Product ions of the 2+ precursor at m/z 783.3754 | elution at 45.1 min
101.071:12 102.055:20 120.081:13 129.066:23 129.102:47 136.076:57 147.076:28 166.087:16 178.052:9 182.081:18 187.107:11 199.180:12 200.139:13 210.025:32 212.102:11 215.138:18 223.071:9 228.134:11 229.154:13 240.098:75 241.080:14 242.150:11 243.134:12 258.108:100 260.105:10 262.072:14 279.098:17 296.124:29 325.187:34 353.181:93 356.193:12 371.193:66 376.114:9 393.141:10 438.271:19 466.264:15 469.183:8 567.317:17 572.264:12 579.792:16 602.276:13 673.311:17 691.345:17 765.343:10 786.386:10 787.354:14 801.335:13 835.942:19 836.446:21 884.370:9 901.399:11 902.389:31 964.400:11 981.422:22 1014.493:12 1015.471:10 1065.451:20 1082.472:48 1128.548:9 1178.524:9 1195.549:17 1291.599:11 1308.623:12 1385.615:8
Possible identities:
#1 EQLITGKEDAANNY, almost certain
Theoretical neutral mass: 1564.7369 Da | Precursor mass error: -0.4 ppm | Explained intensity: 55% | Bond coverage: 7 of 13 | Measured neutral mass: 1564.736 Da
Peak assignments:
101.071,Q immonium
102.055,a1
136.076,Y immonium
182.081,y1
215.138,int(IT)
240.098,b2-H2O
241.080,b2-NH3
242.150,int(QL)
258.108,b2
279.098,y2-NH3
296.124,y2
353.181,b3-H2O
371.193,b3
393.141,y3-NH3
466.264,b4-H2O
567.317,b5-H2O
964.400,y9-NH3
981.422,y9
1014.493,b9
1065.451,y10-NH3
1082.472,y10
1178.524,y11-NH3
1195.549,y11
1291.599,y12-NH3
1308.623,y12

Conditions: Organism: Homo sapiens. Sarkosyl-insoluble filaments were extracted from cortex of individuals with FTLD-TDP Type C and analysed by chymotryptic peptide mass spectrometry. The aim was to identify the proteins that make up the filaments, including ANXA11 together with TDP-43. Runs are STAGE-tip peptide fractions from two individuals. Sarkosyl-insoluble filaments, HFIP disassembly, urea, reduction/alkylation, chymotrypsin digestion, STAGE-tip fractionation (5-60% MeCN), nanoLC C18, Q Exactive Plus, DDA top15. Conditions of this sample: material: prefrontal cortex, sarkosyl-insoluble filament extract; clinical group: FTLD-TDP type C; extract: sarkosyl-insoluble, chymotrypsin digest; fraction: 1. Cleavage enzyme: chymotrypsin. Instrument: Q Exactive Plus; fragmentation: HCD.